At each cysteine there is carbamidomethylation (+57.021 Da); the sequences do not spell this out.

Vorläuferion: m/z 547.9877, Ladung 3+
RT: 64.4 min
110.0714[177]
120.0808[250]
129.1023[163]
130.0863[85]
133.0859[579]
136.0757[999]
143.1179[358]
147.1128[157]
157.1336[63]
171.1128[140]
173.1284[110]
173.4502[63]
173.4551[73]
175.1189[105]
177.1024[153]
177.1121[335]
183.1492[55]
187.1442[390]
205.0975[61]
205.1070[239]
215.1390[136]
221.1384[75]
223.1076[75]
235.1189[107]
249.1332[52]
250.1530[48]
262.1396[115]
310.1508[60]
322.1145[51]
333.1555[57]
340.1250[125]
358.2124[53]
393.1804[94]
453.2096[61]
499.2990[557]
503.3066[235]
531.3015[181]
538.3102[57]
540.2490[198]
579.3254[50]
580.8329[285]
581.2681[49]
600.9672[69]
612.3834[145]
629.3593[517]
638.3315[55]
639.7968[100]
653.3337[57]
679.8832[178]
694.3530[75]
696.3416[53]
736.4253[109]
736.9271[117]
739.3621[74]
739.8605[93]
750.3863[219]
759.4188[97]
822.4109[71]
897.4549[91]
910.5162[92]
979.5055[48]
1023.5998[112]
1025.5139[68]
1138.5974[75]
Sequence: GLITPHLYRPFSIK
Certainty: high, 99%
Formula: C79H124N20O18
Calculated monoisotopic mass: 1640.9402 Da
Mass error: +0.6 ppm
Share of listed intensity explained: 38%
Backbone bonds with an ion: 7 of 13
Neutral mass: 1640.941 Da
Peptide ends: one end was not made by the enzyme
Order taken from the database: G1-L2, Y8-I13
Fragment matches: 136.0757 Y immonium, 629.3593 y10(2+), 143.1179 a2, 580.8329 y9(2+), 120.0808 F immonium, 679.8832 y11(2+), 110.0714 H immonium, 129.1023 y1-H2O, 147.1128 y1, 171.1128 b2, 736.9271 y12(2+)+i, 1023.5998 y8, 736.4253 y12(2+), 910.5162 y7, 130.0863 y1-NH3

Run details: Organisms in this study: Sulfurospirillum multivorans and Sulfurospirillum cavolei NBRC 109482. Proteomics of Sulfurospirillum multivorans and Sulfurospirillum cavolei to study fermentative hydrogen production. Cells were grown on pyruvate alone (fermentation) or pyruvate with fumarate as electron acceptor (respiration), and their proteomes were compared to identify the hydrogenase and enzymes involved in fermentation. Experimental condition: material: cells; extract: crude extract, short SDS gel cleanup. Proteins were proteolysed with trypsin. Fragmentation was carried out by HCD, with Orbitrap Fusion as the instrument.